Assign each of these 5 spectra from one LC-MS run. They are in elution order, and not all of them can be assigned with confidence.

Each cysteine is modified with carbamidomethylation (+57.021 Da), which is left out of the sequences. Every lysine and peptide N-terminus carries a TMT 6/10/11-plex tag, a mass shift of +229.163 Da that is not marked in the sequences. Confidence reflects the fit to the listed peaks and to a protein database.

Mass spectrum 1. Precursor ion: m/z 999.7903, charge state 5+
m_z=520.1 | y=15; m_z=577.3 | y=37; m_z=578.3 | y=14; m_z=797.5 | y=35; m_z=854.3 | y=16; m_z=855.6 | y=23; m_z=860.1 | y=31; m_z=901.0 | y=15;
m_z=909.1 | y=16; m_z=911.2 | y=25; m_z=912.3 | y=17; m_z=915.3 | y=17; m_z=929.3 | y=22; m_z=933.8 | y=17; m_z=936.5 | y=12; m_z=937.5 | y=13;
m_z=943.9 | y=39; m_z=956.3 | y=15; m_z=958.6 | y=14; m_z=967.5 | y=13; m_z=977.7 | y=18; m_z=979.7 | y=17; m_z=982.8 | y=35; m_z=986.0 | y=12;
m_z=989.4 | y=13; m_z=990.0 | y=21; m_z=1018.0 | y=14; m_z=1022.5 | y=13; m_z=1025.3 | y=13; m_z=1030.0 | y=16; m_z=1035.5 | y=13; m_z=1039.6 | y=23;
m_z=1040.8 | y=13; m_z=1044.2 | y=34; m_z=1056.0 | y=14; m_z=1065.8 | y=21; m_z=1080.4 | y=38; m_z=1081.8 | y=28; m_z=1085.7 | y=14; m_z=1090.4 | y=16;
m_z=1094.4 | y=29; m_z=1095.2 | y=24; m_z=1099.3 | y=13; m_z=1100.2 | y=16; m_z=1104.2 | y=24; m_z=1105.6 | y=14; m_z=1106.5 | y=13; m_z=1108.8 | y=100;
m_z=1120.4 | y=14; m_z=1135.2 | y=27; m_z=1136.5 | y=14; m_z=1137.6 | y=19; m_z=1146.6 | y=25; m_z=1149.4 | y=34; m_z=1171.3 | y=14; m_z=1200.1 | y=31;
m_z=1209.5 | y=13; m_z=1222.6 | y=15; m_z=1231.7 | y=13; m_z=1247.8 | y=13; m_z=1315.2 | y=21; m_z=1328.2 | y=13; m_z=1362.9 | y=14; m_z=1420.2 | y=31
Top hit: not identified

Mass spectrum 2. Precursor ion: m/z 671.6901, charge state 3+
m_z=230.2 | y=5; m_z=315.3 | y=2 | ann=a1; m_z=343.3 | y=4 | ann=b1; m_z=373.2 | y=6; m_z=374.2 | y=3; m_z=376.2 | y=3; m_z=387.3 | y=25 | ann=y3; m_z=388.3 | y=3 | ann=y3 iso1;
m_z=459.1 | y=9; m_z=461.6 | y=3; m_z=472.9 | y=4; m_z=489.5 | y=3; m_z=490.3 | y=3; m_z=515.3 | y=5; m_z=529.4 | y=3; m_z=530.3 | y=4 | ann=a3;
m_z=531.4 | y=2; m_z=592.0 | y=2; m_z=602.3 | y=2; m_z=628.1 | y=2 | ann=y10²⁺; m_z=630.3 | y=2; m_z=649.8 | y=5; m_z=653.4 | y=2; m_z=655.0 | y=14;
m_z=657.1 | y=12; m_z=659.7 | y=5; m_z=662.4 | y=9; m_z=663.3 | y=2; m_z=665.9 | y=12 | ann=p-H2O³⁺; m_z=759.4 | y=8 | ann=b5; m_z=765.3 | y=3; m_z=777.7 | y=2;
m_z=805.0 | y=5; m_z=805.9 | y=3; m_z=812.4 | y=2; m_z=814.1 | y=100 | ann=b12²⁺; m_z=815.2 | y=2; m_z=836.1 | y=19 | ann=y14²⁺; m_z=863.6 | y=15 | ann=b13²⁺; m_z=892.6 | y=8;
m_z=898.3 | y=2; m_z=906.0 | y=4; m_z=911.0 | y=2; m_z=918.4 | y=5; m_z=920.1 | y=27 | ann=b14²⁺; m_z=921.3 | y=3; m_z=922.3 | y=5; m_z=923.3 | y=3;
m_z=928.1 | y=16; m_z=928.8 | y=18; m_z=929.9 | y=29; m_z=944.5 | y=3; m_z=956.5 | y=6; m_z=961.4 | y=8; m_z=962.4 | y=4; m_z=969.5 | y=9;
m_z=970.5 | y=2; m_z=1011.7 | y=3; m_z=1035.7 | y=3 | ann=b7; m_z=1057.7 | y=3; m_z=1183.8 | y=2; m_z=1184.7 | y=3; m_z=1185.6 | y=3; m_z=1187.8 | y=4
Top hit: ISQSNYIPTQQDVLR with a sodium ion in place of a proton (+21.982 Da); the site is not settled, less likely

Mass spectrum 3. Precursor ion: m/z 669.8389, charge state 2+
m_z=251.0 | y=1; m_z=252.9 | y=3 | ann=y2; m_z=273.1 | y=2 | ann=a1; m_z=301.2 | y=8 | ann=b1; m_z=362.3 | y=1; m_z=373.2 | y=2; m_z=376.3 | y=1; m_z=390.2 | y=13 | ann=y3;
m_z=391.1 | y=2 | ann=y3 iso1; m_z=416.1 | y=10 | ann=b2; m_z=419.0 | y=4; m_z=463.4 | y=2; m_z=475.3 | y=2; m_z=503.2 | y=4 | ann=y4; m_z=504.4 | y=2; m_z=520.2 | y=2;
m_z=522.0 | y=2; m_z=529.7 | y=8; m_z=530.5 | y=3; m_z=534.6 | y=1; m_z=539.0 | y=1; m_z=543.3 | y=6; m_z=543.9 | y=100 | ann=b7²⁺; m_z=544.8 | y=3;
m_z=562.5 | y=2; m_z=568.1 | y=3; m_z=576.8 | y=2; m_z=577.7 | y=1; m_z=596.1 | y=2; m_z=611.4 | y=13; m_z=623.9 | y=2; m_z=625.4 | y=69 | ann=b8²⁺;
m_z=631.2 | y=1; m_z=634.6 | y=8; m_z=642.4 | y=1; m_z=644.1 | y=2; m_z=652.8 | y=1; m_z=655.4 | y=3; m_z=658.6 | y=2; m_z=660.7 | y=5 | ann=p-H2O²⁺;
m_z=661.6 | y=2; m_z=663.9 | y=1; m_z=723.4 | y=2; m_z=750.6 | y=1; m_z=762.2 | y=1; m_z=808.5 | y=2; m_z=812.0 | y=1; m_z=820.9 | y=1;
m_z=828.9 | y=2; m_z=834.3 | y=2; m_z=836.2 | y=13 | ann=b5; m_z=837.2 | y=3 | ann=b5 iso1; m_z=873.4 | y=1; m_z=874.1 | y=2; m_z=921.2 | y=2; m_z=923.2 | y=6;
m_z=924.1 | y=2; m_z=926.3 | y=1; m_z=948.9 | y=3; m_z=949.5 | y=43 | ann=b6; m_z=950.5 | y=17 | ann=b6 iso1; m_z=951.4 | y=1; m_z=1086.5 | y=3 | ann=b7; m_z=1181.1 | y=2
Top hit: ADFCIIHYA, almost certain

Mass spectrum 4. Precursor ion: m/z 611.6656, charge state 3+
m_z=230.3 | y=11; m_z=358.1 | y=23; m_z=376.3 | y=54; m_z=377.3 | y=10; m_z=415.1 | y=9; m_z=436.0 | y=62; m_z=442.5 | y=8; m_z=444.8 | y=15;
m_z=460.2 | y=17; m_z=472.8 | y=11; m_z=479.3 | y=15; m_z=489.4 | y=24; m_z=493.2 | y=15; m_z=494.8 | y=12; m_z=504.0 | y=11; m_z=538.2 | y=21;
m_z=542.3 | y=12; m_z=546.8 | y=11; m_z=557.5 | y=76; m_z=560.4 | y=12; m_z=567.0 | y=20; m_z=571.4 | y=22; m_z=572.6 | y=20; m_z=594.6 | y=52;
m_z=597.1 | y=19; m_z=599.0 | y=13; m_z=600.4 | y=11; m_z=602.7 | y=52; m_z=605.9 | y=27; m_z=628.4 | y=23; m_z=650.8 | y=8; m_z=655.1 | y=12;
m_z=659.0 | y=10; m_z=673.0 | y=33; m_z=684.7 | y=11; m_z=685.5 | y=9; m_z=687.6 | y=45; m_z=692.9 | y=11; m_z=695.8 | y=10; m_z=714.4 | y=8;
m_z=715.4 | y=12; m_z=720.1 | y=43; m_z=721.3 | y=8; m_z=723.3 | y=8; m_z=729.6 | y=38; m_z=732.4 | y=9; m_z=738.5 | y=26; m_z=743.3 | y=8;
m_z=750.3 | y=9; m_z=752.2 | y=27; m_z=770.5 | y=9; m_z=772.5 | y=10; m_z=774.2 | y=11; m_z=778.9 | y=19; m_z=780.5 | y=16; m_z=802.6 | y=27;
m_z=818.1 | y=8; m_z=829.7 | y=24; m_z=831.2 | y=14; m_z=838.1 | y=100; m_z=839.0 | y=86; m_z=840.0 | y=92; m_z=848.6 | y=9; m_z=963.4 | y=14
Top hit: no peptide assigned

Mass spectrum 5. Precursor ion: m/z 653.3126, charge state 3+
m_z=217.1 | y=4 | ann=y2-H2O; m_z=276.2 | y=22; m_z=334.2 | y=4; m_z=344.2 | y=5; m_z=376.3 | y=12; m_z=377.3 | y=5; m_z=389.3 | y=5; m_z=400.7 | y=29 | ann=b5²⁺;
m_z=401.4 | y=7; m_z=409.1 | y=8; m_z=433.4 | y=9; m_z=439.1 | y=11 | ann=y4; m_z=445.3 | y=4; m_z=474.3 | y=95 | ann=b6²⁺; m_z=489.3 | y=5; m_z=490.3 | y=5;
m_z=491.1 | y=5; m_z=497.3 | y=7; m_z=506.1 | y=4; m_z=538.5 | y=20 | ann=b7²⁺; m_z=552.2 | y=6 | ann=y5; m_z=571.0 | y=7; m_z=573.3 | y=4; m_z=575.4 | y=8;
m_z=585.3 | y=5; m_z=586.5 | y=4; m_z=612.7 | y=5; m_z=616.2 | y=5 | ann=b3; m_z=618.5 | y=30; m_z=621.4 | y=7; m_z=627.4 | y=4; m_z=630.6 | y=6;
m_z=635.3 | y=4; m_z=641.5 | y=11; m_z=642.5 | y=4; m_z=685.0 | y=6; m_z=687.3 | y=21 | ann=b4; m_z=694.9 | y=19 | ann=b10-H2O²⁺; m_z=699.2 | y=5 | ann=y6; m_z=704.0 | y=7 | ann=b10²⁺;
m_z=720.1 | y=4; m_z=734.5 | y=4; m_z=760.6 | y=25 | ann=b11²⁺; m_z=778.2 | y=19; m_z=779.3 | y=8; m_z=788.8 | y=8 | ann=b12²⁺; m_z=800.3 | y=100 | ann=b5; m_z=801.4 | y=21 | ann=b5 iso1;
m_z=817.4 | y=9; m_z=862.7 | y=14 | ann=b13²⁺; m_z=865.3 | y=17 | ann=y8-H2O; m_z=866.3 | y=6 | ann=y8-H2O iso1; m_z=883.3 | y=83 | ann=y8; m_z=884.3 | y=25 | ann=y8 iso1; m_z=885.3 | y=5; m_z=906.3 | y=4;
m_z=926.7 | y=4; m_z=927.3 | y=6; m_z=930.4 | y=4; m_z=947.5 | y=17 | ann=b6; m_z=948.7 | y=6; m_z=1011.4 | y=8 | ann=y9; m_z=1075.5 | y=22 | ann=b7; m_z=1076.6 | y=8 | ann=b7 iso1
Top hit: CPEALFQPSFLGM[+15.9949]ES, almost certain

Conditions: The biological source of the sample is Homo sapiens. enzyme=trypsin. Fragmentation type: CID. Fragments were measured at unit resolution, so match them within 0.5 m/z.